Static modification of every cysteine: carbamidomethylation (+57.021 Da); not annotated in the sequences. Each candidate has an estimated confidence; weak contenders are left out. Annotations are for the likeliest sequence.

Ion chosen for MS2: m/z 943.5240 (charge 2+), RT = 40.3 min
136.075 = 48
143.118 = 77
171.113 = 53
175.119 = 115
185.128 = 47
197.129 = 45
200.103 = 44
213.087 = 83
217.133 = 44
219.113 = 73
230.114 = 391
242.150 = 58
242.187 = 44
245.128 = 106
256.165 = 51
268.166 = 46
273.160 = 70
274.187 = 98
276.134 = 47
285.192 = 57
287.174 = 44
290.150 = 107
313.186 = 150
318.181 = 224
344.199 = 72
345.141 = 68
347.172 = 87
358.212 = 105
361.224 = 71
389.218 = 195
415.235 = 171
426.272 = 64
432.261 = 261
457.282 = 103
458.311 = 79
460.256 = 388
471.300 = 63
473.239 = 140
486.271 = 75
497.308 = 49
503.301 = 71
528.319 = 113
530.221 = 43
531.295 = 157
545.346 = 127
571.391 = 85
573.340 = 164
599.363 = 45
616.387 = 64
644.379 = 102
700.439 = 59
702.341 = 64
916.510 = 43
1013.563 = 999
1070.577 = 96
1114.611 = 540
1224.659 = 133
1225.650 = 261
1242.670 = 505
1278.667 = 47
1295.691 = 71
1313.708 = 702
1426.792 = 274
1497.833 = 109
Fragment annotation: 175.119 is y1 +R; 274.187 is y2 +V; 458.311 is y4 +AI; 571.391 is y5 +I; 700.439 is y6 +E; 916.510 is y8 +SE; 1013.563 is y9 +P; 1114.611 is y10 +T; 1242.670 is y11 +Q; 1313.708 is y12 +A; 1426.792 is y13 +L; 1497.833 is y14 +A; 171.113 is b2 +GL; 318.181 is b3 +F; 389.218 is b4 +A; 460.256 is b5 +A; 573.340 is b6 +L; 644.379 is b7 +A; 1224.659 is y11-H2O; 1225.650 is y11-NH3; 1295.691 is y12-H2O; 143.118 is a2; 361.224 is a4; 432.261 is a5; 545.346 is a6; 185.128 is int. AL; 200.103 is int. AQ; 219.113 is int. FA; 230.114 is int. QT; 256.165 is int. AAL; 290.150 is int. FAA; 313.186 is int. LAQ
Leading candidate: GLFAALAQTPSEEIAIVR
Assignment confidence: near certain, 99%
Modifications: none
Formula: C85H140N22O26
Monoisotopic mass: 1885.0309 Da
Precursor mass error: +1.3 ppm
Share of listed intensity explained: 73%
Cleavages seen: 14 of 17
Precursor neutral mass: 1885.033 Da

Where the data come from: Cleaved with trypsin. Measured on Q Exactive (HCD).